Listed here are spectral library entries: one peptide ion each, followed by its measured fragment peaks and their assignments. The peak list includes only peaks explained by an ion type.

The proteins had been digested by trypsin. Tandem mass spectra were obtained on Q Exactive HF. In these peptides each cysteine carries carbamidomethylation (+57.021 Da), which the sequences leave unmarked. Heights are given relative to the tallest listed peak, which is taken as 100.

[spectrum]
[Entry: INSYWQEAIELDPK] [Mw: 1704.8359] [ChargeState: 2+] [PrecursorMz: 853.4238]
159.091 (18) "imm W"
211.107 (6) "b2-NH3"
226.154 (10) "y2-H2O"
228.134 (32) "b2"
244.165 (100) "y2"
258.109 (5) "QE internal"
297.155 (32) "b3-H2O"
315.166 (21) "b3"
365.144 (9) "NSY internal"
601.318 (10) "y5"
714.401 (8) "y6"
785.436 (7) "y7"
914.477 (7) "y8"
1042.535 (11) "y9"
1228.618 (21) "y10"
Estimated probability: 0.99

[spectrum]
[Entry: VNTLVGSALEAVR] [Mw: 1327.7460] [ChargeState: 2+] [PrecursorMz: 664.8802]
175.118 (10) "y1"
185.164 (2) "LV-CO internal"
186.123 (2) "a2"
187.143 (8) "TL-CO internal"
188.103 (2) "NT-CO internal"
197.091 (6) "b2-NH3"
197.128 (3) "TL-H2O internal"
198.086 (5) "NT-H2O internal"
213.159 (2) "LV internal"
214.118 (29) "b2"
215.139 (8) "TL internal"
216.097 (9) "NT internal"
257.161 (1) "y2-NH3"
274.187 (2) "y2"
287.170 (2) "a3"
296.196 (2) "TLV-H2O internal"
297.155 (32) "b3-H2O"
311.171 (7) "NTL-H2O internal"
314.170 (1) "ALE internal"
314.206 (2) "TLV internal"
315.165 (36) "b3"
328.197 (2) "y3-NH3"
329.180 (8) "NTL internal"
345.223 (10) "y3"
400.255 (4) "a4"
410.239 (13) "b4-H2O"
428.249 (9) "b4"
474.266 (5) "y4"
509.310 (2) "b5-H2O"
527.316 (1) "b5"
549.318 (2) "y11-H2O(2+)"
587.349 (7) "y5"
658.386 (8) "y6"
745.418 (13) "y7"
784.431 (4) "y8-H2O"
802.439 (100) "y8"
883.497 (3) "y9-H2O"
901.507 (72) "y9"
1014.592 (18) "y10"
1115.639 (16) "y11"
1229.682 (1) "y12"
Estimated probability: 0.99

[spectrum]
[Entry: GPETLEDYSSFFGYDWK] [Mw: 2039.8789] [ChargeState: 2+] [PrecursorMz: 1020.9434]
155.081 (95) "b2"
159.092 (21) "imm W"
199.106 (19) "PE-CO internal"
227.102 (42) "PE internal"
266.115 (26) "b3-H2O"
284.124 (100) "b3"
333.191 (95) "y2"
367.158 (37) "b4-H2O"
385.171 (42) "b4"
668.297 (38) "y5"
815.368 (48) "y6"
962.443 (33) "y7"
1049.479 (31) "y8"
1136.508 (36) "y9"
1299.573 (42) "y10"
Estimated probability: 0.99

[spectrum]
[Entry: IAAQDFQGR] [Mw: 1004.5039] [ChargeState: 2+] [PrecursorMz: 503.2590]
157.133 (44) "a2"
175.118 (9) "y1"
185.128 (65) "b2"
232.139 (6) "y2"
366.673 (9) "y6-H2O(2+)"
507.266 (64) "y4"
622.296 (69) "y5"
733.322 (22) "y6-NH3"
750.356 (31) "y6"
821.387 (100) "y7"
892.423 (71) "y8"
Estimated probability: 0.99